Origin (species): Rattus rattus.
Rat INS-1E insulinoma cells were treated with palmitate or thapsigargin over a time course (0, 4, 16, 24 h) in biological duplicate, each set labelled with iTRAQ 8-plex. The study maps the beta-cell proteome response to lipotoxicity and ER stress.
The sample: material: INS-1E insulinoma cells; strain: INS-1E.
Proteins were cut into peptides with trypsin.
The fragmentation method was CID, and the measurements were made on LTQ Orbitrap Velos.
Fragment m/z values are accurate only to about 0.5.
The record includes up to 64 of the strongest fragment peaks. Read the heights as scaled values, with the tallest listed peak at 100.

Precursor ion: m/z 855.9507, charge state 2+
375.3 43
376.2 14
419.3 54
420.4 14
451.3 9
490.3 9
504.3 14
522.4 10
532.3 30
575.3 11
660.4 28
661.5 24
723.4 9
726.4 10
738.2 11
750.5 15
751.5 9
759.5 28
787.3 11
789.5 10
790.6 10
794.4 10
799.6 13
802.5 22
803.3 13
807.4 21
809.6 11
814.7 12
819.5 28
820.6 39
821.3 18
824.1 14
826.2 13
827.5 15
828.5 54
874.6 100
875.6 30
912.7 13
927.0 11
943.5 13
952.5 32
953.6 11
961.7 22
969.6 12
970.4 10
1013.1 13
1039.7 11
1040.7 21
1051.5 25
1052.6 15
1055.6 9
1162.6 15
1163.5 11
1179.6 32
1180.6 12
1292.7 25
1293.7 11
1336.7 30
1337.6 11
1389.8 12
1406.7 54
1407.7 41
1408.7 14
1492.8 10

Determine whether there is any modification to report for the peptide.
Yes, modified as follows: an iTRAQ 8-plex tag on the N-terminus.

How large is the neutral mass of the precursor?
Taking the proton mass 1.00728 off the m/z and then multiplying by 2 gives 1709.887 Da.

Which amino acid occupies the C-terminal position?
It is arginine (R).

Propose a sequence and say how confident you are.
(+304.21)-NIQVDSPYDISR [firm, 99%]

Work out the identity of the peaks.
375.3 y3; 376.2 y3 M+1; 419.3 b1; 420.4 b1 M+1; 490.3 y4; 504.3 a2; 532.3 b2; 660.4 b3; 750.5 y6; 751.5 y6 M+1; 759.5 b4; 819.5 y7-H2O; 874.6 b5; 875.6 b5 M+1; 952.5 y8; 953.6 y8 M+1; 961.7 b6; 1040.7 b7-H2O; 1051.5 y9; 1052.6 y9 M+1; 1162.6 y10-NH3; 1163.5 y10-NH3 M+1; 1179.6 y10; 1180.6 y10 M+1; 1292.7 y11; 1293.7 y11 M+1; 1336.7 b9; 1337.6 b9 M+1

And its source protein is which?
Dolichyl-diphosphooligosaccharide--protein glycosyltransferase subunit 1 (Rpn1, P07153, Rattus norvegicus), residues 378 to 389.